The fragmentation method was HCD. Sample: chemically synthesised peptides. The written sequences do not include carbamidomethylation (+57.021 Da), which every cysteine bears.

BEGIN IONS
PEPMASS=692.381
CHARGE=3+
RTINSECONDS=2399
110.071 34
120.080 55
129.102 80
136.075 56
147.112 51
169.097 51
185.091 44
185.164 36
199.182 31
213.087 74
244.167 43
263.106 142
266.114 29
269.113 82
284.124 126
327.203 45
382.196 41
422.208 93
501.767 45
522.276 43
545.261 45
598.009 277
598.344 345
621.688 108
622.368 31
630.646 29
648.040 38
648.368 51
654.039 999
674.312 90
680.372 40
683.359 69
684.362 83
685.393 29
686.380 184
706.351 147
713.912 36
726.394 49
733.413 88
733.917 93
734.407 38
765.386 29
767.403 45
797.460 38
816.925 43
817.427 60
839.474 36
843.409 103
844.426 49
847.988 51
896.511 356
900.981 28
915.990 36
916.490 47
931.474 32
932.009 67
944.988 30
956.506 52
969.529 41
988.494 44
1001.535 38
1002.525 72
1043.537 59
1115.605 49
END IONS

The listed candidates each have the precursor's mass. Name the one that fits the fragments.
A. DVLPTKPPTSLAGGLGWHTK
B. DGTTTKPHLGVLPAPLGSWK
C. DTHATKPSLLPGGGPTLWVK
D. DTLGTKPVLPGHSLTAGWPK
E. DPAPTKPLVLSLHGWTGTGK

Candidate E, DPAPTKPLVLSLHGWTGTGK.

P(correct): 0.99
Annotation: 110.07 H immonium | 129.10 y1-18 | 147.11 y1 | 185.09 a2 | 213.09 b2 | 266.11 b3-18 | 284.12 b3 | 327.20 internal-PTK | 422.21 y8^2 | 522.28 y10^2 | 598.01 y17^3 | 598.34 y17^3 M+1 | 621.69 y18^3 | 654.04 y19^3 | 685.39 b13^2 | 686.38 precursor-18^3 | 706.35 y7 | 713.91 b14^2 | 733.41 y14^2 | 733.92 y14^2 M+1 | 797.46 y15^2 | 839.47 y16-17^2 | 843.41 y8 | 847.99 y16^2 | 896.51 y17^2 | 956.51 y9 | 1043.54 y10